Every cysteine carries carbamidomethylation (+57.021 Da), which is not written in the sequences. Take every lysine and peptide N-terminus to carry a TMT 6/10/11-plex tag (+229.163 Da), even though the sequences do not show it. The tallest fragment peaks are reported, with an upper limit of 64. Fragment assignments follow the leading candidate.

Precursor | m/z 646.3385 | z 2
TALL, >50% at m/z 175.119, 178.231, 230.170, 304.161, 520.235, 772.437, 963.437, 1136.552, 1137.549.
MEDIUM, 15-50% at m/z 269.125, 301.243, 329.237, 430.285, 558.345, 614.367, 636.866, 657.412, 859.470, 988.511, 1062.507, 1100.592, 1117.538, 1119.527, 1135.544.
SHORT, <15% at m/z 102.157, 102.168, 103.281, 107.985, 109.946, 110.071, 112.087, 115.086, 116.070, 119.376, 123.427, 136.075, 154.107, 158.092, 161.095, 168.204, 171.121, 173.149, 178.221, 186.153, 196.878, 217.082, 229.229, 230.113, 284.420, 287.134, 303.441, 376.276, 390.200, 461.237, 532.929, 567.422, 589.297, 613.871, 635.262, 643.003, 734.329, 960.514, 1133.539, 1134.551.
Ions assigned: 175.12 = y1 +R; 304.16 = y2 +E; 520.24 = y4 +SE; 635.26 = y5 +D; 734.33 = y6 +V; 963.44 = y8 +TQ; 329.24 = b1 +V; 430.29 = b2 +T; 558.35 = b3 +Q; 657.41 = b4 +V; 772.44 = b5 +D; 859.47 = b6 +S; 988.51 = b7 +E; 158.09 = y1-NH3; 287.13 = y2-NH3; 301.24 = a1; 960.51 = a7; 217.08 = internal SE; 230.11 = internal TQ; 112.09 = Imm-R-NH3; 230.17 = tag ion
Assignment: VTQVDSEER
Estimated probability: 99%
Mods: only the fixed ones
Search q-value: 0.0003
Species: Rattus norvegicus
Observed mass: 1290.662 Da
Residues whose order the peaks leave open: none

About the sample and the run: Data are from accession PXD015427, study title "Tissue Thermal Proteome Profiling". The material is from Rattus norvegicus. Enzyme used for proteolysis: trypsin. Instrument and fragmentation method: Q Exactive, HCD.